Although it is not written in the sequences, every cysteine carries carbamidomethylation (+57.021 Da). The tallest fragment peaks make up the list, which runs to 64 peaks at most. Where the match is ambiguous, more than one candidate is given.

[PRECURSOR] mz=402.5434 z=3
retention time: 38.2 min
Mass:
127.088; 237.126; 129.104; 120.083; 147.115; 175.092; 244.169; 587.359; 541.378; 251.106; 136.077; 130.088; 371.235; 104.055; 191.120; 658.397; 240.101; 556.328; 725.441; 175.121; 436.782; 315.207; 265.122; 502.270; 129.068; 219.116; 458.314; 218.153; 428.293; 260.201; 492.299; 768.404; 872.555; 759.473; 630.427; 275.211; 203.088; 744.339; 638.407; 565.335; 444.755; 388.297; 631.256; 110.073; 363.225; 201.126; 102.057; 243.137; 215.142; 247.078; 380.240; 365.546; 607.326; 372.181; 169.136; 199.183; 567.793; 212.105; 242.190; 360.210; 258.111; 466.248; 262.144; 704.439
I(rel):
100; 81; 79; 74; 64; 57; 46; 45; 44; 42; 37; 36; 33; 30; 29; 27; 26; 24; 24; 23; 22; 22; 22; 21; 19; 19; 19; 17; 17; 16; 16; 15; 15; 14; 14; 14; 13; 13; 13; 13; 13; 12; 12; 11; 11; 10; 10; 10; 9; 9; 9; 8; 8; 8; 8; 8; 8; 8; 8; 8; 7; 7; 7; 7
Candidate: AMDYSHQLLK (confidence 0.99)
Modifications: none
Chemical formula: C53H84N14O16S
Calculated monoisotopic mass: 1204.5910 Da
Precursor mass error: +14.3 ppm
Intensity explained: 32%
Bond coverage: 7 of 9
Observed mass: 1204.608 Da
Fragment matches:
104.055  immonium M
110.073  immonium H
129.104  y1-H2O+
130.088  y1-NH3+
136.077  immonium Y
147.115  y1+
175.092  a2+
203.088  b2+
242.190  y2-H2O+
260.201  y2+
363.225  y6++
444.755  y7++
466.248  internal SHQL
492.299  internal HQLL
502.270  y8++
567.793  y9++
638.407  y5+
725.441  y6+
Another precursor seems to contribute: TYIIAPK, 2+, precursor 403.25. Ions: y2+ 244.169, b2+ 265.122, y3+ 315.207, y4+ 428.293, y5+ 541.378, y6+ 704.439

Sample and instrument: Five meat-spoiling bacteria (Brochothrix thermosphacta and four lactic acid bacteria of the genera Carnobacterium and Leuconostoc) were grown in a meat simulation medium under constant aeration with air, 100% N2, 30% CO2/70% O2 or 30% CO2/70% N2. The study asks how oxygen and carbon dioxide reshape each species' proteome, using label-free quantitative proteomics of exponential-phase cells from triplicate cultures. Experimental condition: material: bacterial cells; medium: meat simulation medium; time: exponential growth phase. Enzyme used for proteolysis: trypsin. MS2 spectra: HCD, acquired on Q Exactive HF-X.